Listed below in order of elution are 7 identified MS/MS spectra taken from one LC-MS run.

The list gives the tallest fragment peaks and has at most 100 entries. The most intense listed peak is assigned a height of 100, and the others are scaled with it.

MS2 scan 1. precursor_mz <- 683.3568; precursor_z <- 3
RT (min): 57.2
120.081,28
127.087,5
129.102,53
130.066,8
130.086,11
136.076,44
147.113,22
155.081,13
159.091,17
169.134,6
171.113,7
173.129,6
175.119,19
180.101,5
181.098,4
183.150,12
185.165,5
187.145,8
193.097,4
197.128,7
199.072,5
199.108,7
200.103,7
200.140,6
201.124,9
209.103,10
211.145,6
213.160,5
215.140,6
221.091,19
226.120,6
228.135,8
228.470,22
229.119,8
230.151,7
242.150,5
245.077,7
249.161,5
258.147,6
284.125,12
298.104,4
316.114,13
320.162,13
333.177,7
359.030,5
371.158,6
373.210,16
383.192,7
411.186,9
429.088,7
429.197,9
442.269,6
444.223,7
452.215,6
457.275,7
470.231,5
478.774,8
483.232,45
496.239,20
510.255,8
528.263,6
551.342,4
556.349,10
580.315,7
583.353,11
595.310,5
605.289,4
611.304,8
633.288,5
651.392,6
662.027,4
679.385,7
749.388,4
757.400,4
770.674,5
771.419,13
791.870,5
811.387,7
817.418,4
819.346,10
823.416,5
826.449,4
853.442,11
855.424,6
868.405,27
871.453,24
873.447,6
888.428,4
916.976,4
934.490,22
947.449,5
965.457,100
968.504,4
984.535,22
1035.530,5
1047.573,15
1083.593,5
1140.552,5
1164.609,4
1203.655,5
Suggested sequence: EDALVTKNLVPGESVYGEK (0.99)
Explained intensity: 56%
Source protein: rRNA 2'-O-methyltransferase fibrillarin (FBL, P22087)
Protein's organism: Homo sapiens
Assignments: 147.113 is y1 +K | 333.177 is y3 +GE | 496.239 is y4 +Y | 595.310 is y5 +V | 811.387 is y7 +ES | 868.405 is y8 +G | 965.457 is y9 +P | 483.232 is y9^2 | 245.077 is b2 +ED | 316.114 is b3 +A | 429.197 is b4 +L | 528.263 is b5 +V | 757.400 is b7 +TK | 871.453 is b8 +N | 984.535 is b9 +L | 1083.593 is b10 +V | 129.102 is y1-H2O | 130.086 is y1-NH3 | 258.147 is y2-H2O | 130.066 is y2-NH3^2 | 947.449 is y9-H2O | 298.104 is b3-H2O | 411.186 is b4-H2O | 510.255 is b5-H2O | 611.304 is b6-H2O | 853.442 is b8-H2O | 127.087 is internal PG-CO | 155.081 is internal PG | 169.134 is internal VP-CO | 173.129 is internal VT-CO | 185.165 is internal LV-CO | 197.128 is internal VP | 200.140 is internal NL-CO | 201.124 is internal VT | 213.160 is internal LV | 228.135 is internal NL | 230.151 is internal TK | 284.125 is internal PGE | 371.158 is internal PGES | 383.192 is internal VPGE | 457.275 is internal TKNL | 633.288 is internal PGESVY | 136.076 is Y immonium
Probable second peptide in the scan: YGVIYSTPLPEK, 2+, precursor 683.87. Ions: 221.091 is b2 | 320.162 is b3 | 373.210 is y3 | 771.419 is y7 | 934.490 is y8 | 1047.573 is y9 | 1203.655 is y11

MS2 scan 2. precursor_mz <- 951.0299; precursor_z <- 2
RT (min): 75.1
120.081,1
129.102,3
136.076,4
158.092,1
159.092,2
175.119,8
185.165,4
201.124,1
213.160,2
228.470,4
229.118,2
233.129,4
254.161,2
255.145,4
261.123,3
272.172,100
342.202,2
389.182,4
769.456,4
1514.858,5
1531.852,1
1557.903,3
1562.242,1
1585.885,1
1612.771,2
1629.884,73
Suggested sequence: DILIQYDRTLLVADPR (0.90)
Explained intensity: 86%
Source protein: Small ribosomal subunit protein uS9 (RPS16, P62249)
Protein's organism: Homo sapiens
Assignments: 175.119 is y1 +R | 272.172 is y2 +P | 229.118 is b2 +DI | 342.202 is b3 +L | 1514.858 is b13 | 1629.884 is b14 +D | 158.092 is y1-NH3 | 254.161 is y2-H2O | 255.145 is y2-NH3 | 201.124 is a2 | 185.165 is internal LV-CO | 213.160 is internal LV | 136.076 is Y immonium

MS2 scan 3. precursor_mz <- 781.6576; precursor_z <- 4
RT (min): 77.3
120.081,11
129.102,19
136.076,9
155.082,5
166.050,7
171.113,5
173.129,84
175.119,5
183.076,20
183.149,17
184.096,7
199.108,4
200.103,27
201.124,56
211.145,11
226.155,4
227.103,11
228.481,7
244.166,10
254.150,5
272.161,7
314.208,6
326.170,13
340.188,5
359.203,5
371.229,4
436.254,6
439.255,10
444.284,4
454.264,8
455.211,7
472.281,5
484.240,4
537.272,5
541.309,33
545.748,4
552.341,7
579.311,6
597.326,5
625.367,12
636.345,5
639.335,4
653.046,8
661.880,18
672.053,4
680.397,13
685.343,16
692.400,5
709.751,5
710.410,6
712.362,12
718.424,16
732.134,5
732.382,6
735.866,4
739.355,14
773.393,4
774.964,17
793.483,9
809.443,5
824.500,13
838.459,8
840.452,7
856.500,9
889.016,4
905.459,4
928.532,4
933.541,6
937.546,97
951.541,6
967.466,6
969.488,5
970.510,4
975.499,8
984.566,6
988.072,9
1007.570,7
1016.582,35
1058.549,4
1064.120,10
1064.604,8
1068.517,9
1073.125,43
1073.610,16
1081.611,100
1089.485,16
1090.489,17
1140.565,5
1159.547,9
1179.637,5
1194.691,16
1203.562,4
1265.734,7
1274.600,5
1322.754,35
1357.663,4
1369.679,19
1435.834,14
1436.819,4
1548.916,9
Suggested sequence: AQPLEDLAGLKELFQTPICTDKPTTHEK (0.90)
Explained intensity: 13%
Source protein: Proliferation marker protein Ki-67 (MKI67, P46013)
Protein's organism: Homo sapiens
Assignments: 712.362 is y6 | 840.452 is y7 +K | 1159.547 is y10 +CTD | 1369.679 is y12 +PI | 685.343 is y12^2 | 735.866 is y13^2 +T | 1058.549 is y18^2 | 905.459 is y24^3 | 975.499 is y26^3 +PL | 200.103 is b2 +AQ | 129.102 is y1-H2O | 183.076 is b2-NH3 | 120.081 is F immonium

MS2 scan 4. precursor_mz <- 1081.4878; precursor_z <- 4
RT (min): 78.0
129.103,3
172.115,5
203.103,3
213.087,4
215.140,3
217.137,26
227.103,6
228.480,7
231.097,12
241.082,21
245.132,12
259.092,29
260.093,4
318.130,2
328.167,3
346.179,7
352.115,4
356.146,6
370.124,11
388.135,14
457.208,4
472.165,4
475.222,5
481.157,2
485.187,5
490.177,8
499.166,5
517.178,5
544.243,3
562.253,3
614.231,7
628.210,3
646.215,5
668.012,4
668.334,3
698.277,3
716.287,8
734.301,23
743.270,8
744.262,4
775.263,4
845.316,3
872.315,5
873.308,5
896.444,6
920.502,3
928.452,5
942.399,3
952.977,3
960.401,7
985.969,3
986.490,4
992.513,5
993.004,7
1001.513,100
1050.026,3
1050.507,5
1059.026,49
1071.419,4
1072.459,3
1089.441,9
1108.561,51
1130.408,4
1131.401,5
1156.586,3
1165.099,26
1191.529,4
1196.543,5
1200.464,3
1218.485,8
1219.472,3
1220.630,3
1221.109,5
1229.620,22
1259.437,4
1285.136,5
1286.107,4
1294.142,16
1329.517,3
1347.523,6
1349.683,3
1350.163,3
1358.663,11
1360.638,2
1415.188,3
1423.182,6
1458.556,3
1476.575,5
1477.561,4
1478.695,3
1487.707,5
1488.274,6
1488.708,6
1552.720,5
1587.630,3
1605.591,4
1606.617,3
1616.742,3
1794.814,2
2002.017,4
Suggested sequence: MLTESGDPEEEEEEEEELVDPLTTVREQCEQLEKCVK (0.90)
Explained intensity: 27%
Assignments: 1488.708 is y25^2 | 245.132 is b2 +ML | 346.179 is b3 +T | 475.222 is b4 +E | 562.253 is b5 +S | 734.301 is b7 +GD | 960.401 is b9 +PE | 1089.441 is b10 +E | 1218.485 is b11 +E | 1347.523 is b12 +E | 1476.575 is b13 +E | 1605.591 is b14 +E | 129.103 is y1-H2O | 1415.188 is y24-H2O^2 | 328.167 is b3-H2O | 457.208 is b4-H2O | 544.243 is b5-H2O | 716.287 is b7-H2O | 1071.419 is b10-H2O | 1200.464 is b11-H2O | 1329.517 is b12-H2O | 1458.556 is b13-H2O | 217.137 is a2 | 318.130 is internal TES | 356.146 is internal PEE | 370.124 is internal EEE-H2O | 388.135 is internal EEE | 485.187 is internal PEEE | 517.178 is internal EEEE | 614.231 is internal PEEEE | 743.270 is internal PEEEEE

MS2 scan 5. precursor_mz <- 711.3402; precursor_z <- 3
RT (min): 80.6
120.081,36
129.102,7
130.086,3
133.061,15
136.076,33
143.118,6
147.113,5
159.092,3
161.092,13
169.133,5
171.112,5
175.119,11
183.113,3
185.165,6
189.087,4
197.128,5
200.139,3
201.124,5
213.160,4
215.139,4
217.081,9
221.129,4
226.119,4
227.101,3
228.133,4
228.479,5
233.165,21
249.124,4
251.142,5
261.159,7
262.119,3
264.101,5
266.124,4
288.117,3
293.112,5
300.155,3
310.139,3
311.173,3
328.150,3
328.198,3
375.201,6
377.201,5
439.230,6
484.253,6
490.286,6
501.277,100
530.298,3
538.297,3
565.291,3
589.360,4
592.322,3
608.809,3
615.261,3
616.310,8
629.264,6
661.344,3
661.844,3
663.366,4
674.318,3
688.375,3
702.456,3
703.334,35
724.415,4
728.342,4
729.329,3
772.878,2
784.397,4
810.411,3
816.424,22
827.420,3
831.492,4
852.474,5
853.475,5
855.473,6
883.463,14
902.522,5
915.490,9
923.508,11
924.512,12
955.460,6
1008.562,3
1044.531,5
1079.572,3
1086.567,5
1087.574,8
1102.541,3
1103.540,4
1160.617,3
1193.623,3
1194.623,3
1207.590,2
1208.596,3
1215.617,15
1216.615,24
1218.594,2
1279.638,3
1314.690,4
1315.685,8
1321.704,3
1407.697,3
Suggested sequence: SEAPETPMEEEAELVLTEK (0.90)
Explained intensity: 8%
Source protein: RRP12-like protein (RRP12, Q5JTH9)
Protein's organism: Homo sapiens
Assignments: 147.113 is y1 +K | 377.201 is y3 +TE | 490.286 is y4 +L | 589.360 is y5 +V | 831.492 is y7 +EL | 902.522 is y8 +A | 1160.617 is y10 +EE | 217.081 is b2 +SE | 288.117 is b3 +A | 615.261 is b6 +PET | 129.102 is y1-H2O | 130.086 is y1-NH3 | 189.087 is a2
Probable second peptide in the scan: LFNLVHQAYEVLSDPQTR, 3+, precursor 710.70. Ions: 175.119 is y1 | 261.159 is b2 | 375.201 is b3 | 501.277 is y4 | 703.334 is y6 | 724.415 is b6 | 816.424 is y7 | 852.474 is b7 | 915.490 is y8 | 923.508 is b8 | 1044.531 is y9 | 1086.567 is b9 | 1207.590 is y10 | 1215.617 is b10 | 1314.690 is b11

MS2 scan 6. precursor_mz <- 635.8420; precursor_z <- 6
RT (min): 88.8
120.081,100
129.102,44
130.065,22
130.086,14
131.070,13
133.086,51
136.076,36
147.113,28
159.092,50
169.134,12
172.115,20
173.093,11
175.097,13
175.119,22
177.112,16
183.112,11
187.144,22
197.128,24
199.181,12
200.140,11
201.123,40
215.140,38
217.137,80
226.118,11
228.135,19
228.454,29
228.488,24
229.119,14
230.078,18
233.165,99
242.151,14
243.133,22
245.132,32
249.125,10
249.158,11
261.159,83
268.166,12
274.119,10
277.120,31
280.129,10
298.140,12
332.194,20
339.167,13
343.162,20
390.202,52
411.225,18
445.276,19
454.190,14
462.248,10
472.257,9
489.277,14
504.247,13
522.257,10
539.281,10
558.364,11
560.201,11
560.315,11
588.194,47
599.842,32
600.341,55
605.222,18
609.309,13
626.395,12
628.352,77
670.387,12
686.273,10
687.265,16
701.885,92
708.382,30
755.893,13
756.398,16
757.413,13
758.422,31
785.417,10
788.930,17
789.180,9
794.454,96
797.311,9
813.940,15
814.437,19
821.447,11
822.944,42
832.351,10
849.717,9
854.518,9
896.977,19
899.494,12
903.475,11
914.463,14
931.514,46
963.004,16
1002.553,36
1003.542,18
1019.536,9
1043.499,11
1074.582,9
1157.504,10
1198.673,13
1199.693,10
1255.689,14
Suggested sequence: MLATLEPEQRAEIIHHLADLLTDQRDEILLANK (0.90)
Explained intensity: 19%
Source protein: Delta-1-pyrroline-5-carboxylate synthase (ALDH18A1, P54886)
Protein's organism: Homo sapiens
Assignments: 147.113 is y1 +K | 261.159 is y2 +N | 332.194 is y3 +A | 445.276 is y4 +L | 558.364 is y5 +L | 1199.693 is y10 | 600.341 is y10^2 | 708.382 is y12^2 +TD | 245.132 is b2 +ML | 756.398 is b7 | 129.102 is y1-H2O | 130.086 is y1-NH3 | 217.137 is a2
Probable second peptide in the scan: IFEIFGPVAHPFYVLR, 3+, precursor 635.69. Ions: 175.119 is y1 | 390.202 is b3 | 794.454 is y6 | 931.514 is y7 | 1002.553 is y8 | 1198.673 is y10

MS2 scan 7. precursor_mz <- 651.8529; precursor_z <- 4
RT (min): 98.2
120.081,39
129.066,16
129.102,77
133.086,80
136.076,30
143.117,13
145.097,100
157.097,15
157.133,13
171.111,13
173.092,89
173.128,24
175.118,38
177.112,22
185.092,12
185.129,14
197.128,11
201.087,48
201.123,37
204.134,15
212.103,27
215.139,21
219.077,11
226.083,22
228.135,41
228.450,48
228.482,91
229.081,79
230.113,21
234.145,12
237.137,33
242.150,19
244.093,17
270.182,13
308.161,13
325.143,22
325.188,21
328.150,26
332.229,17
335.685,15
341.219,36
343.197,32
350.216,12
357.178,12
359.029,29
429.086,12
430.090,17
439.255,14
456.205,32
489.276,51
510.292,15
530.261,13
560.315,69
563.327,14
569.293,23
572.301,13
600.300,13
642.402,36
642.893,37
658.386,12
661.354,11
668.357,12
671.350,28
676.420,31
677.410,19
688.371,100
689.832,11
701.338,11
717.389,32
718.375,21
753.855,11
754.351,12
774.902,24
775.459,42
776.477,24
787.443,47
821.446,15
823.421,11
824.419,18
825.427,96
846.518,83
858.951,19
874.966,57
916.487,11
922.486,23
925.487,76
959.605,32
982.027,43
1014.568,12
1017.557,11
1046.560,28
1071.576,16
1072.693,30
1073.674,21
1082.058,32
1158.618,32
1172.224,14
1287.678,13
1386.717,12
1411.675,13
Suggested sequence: TALGVAELTVTDLFRAIDQEEKGK (0.98)
Explained intensity: 33%
Source protein: Lysophosphatidylcholine acyltransferase 1 (LPCAT1, Q8NF37)
Protein's organism: Homo sapiens
Assignments: 204.134 is y2 +GK | 332.229 is y3 +K | 718.375 is y6 +QEE | 717.389 is y12^2 | 774.902 is y13^2 +D | 825.427 is y14^2 +T | 874.966 is y15^2 +V | 925.487 is y16^2 +T | 982.027 is y17^2 +L | 1046.560 is y18^2 +E | 1082.058 is y19^2 +A | 173.092 is b2 +TA | 343.197 is b4 +LG | 129.102 is y1-H2O | 572.301 is y5-H2O | 701.338 is y6-NH3 | 916.487 is y16-H2O^2 | 325.188 is b4-H2O | 821.446 is b16-NH3^2 | 145.097 is a2 | 228.135 is internal GVA | 242.150 is internal ALG | 270.182 is internal LGV | 341.219 is internal ALGV | 357.178 is internal IDQ | 120.081 is F immonium

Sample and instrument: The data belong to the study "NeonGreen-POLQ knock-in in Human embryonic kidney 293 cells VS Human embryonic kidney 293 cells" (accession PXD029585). The analysed material came from Homo sapiens. The sample: strain: HEK-293T; material: nuclear extract; extract: mNeonGreen-Trap immunoprecipitation. Enzyme used for proteolysis: trypsin. Which instrument and fragmentation? Orbitrap Exploris 480 and HCD.